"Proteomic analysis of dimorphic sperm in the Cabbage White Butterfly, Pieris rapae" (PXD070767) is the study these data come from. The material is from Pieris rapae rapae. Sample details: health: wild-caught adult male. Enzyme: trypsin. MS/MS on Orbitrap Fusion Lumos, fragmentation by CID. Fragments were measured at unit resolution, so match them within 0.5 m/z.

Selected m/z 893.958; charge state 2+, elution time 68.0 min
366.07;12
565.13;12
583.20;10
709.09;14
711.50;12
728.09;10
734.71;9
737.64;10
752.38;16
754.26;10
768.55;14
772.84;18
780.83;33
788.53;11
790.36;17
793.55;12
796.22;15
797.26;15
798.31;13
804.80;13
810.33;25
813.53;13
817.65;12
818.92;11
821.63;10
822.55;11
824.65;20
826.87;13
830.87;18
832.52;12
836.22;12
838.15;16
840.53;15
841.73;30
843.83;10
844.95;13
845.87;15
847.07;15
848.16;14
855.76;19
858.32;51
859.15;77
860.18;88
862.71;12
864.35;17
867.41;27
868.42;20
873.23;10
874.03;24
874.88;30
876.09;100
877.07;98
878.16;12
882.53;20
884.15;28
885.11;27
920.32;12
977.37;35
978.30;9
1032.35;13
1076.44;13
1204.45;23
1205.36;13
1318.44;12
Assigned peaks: y9 at 920.32 | y10 at 977.37 | y11 at 1076.44 | y12 at 1204.45 | y15^2 at 772.84 | b5 at 583.20 | b6 at 711.50 | b7 at 810.33 | b8 at 867.41 | b5-H2O at 565.13 | y10+i at 978.30 | y12+i at 1205.36
Putative peptide: EIINLQVGSC[Carbamidomethyl]GNQIGGK
Confidence: 0.90
Mods: carbamidomethylation on C10
Chemical formula: C74H127N23O26S
Theoretical neutral mass: 1785.9043 Da
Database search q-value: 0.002
From protein: Tubulin beta chain (PIBRA_LOCUS461, A0A9P0WWP4)
Position in protein: 3-19
Observed mass: 1785.901 Da
Order taken from the database: E1-I2, I3-L5, S9-K17